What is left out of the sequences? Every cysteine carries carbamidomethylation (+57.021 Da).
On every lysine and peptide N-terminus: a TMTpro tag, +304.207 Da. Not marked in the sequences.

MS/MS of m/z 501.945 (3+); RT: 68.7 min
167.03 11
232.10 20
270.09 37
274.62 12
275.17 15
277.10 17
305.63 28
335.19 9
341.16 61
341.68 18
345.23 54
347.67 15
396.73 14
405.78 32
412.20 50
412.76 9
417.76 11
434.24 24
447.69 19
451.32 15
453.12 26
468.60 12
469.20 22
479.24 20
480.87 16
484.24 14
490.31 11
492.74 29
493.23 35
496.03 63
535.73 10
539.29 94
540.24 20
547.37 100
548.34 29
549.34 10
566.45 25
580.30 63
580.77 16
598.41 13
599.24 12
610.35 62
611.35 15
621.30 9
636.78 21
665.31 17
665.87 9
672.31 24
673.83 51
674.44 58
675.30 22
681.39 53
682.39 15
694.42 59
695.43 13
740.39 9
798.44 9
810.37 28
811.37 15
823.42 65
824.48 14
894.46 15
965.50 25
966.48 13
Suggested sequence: YVGGEAPTLHR
How sure: 80%
Matched peaks: y6++ 347.67, b5++ 405.78, y7++ 412.20, y9++ 469.20, b7-H2O++ 480.87, precursor-H2O+++ 496.03, a2+ 539.29, b10++ 665.31, b4+ 681.39, b4+ 13C 682.39, y6+ 694.42, y6+ 13C 695.43, b5+ 810.37, b5+ 13C 811.37, y7+ 823.42, y7+ 13C 824.48

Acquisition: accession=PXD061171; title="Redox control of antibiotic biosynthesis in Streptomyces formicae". Biological source: Streptomyces formicae. The enzyme used for digestion was trypsin. Run on Orbitrap Eclipse, fragmented with CID. MS2 resolution: low (0.5 m/z tolerance).